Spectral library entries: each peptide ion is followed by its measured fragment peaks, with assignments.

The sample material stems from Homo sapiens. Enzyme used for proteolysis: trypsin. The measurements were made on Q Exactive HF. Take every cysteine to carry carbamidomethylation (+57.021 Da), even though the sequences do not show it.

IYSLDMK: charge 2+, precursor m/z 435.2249
115.087 2
116.070 3
120.081 6
136.076 22 imm. Y
147.112 7 y1
171.113 2
173.128 3
175.119 100
177.101 1
190.098 2
199.144 1
201.123 2
219.242 1
227.366 1
233.165 18
237.130 1
244.166 5
249.160 12 a2
251.103 3
261.159 12
277.154 2 b2
278.153 12 y2
305.160 32
316.150 9 int(SLD)
322.189 5
354.927 1
371.191 1
393.182 6 y3
393.238 1
479.212 2 int(YSLD)
506.268 1 y4
534.249 1
593.297 12 y5
743.438 4
756.360 8 y6
772.417 2
Posterior probability: 0.99

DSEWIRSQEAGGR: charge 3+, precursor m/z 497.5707
110.071 13
120.081 27
122.527 8
127.088 7
129.103 31
130.050 11
136.075 11
147.113 18
159.091 28 imm. W
171.113 7
173.129 13
175.071 33 a2
175.119 15 y1
185.056 17 b2-18
189.087 9
201.123 8
203.066 15 b2
219.079 38
227.104 11
227.372 10
272.173 9
274.257 7
295.109 9
300.676 10
314.101 13 b3-18
360.201 24 y4
366.148 21
397.172 8
422.212 12 y8-17^2
426.162 10
430.719 42 y8^2
489.247 7 y5
503.296 10
600.354 17
617.301 8 y6
659.423 9
704.332 12 y7
840.372 8
843.401 11 y8-17
859.099 9
973.516 57 y9
1159.597 100 y10
1270.623 9 y11-18
1288.643 38 y11
Posterior probability: 0.99

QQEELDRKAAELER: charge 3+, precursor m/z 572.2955
110.072 4
129.066 4
129.102 7
145.060 3
145.097 10
147.113 5
157.134 2
171.150 4
173.092 11
175.119 17 y1
187.071 7
199.145 2
201.125 4
210.025 19
215.139 60
217.082 3
229.118 4
239.116 2 b2-18
240.099 5 b2-17
243.134 43
274.105 5
286.142 2
286.179 2
304.162 2 y2
330.165 2
372.177 3
375.199 3
401.214 69
458.746 2
498.221 2
502.215 2
503.259 5
516.238 13
544.297 3 y9^2
555.275 2
560.613 3
560.954 3
561.282 3
564.288 2
566.291 18 p-18^3
566.625 22 p-17^3
602.327 7
617.323 3 y5
629.326 19
656.854 2
688.366 3 y6
731.371 13
758.367 6
788.387 3
815.389 17
842.405 3
860.409 24
861.424 3
902.421 100
916.475 2
946.450 4
972.558 6 y8
973.494 13
1031.462 25
1143.551 4
1200.670 4 y10
1329.717 4 y11
1440.737 3 y12-18
1458.756 9 y12
Posterior probability: 0.99